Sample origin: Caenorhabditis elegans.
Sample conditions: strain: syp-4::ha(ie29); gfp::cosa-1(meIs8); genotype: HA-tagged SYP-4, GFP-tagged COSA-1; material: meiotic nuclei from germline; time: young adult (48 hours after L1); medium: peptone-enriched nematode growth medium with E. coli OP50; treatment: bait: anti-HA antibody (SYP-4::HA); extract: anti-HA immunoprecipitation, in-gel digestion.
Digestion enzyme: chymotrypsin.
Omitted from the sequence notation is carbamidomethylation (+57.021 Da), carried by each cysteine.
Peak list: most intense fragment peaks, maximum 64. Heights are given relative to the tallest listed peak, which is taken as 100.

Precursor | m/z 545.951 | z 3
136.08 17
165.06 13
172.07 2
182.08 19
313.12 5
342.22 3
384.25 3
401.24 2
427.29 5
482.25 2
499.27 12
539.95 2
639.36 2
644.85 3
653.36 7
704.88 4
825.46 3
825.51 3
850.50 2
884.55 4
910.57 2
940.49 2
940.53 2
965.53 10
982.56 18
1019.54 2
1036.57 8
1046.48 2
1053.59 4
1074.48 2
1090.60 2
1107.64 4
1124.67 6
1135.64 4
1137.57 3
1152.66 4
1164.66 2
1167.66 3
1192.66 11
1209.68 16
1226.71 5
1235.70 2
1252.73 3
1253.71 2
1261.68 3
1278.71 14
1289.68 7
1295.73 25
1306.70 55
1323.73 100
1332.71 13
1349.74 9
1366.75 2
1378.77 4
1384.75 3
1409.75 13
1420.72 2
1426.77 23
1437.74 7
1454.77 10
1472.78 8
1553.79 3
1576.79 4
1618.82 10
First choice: RARDVLRDAVGNMY
Assignment confidence: firm, 99%
Elemental formula: C68H114N24O21S
Theoretical neutral mass: 1634.8311 Da
Matched intensity: 69%
Cleavages seen: 8 of 13
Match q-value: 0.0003
Species: Caenorhabditis elegans
Observed mass: 1634.831 Da
Residues the ladder does not order: R1-R3, V5-D8
Fragment matches: {"y1": 182.08, "y2": 313.12, "y10": 1137.57, "b3": 384.25, "b4": 499.27, "b8": 982.56, "b9": 1053.59, "b10": 1152.66, "b11": 1209.68, "b12": 1323.73, "b13": 1454.77, "b4-NH3": 482.25, "b7-NH3": 850.50, "b8-NH3": 965.53, "b9-NH3": 1036.57, "b10-NH3": 1135.64, "b11-NH3": 1192.66, "b12-NH3": 1306.70, "b12-H2O^2": 653.36, "b13-NH3": 1437.74, "a10": 1124.67, "a12": 1295.73, "a13": 1426.77, "precursor-H2O^3": 539.95, "int GN": 172.07, "imm Y": 136.08}